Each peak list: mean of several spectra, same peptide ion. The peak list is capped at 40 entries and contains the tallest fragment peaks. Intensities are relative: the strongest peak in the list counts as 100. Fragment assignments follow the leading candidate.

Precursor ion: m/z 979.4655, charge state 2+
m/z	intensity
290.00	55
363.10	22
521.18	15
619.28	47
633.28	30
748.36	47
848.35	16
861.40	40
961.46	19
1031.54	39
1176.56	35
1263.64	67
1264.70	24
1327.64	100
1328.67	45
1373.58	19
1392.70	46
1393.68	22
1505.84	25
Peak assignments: 619.28 -> y6, 748.36 -> y7 +E, 861.40 -> y8 +L, 1176.56 -> y11 +SDI, 1263.64 -> y12 +S, 1392.70 -> y13 +E, 1505.84 -> y14 +L, 290.00 -> b3 +SSD, 1264.70 -> y12 isotope, 1393.68 -> y13 isotope
Matches:
#1 SSDYLESSDILESSLNAK, probability 0.90
Mods: none; Elemental formula: C82H132N20O35; Calculated mass: 1956.9164 Da; Share of listed intensity explained: 57%; Cleavages seen: 8 of 17; Order taken from the database: S1-D3, S8-I10, S13-K18

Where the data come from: The analysed material came from Zea mays. Fragmentation | HCD. Fragment masses are of low resolution, good to about 0.5 m/z.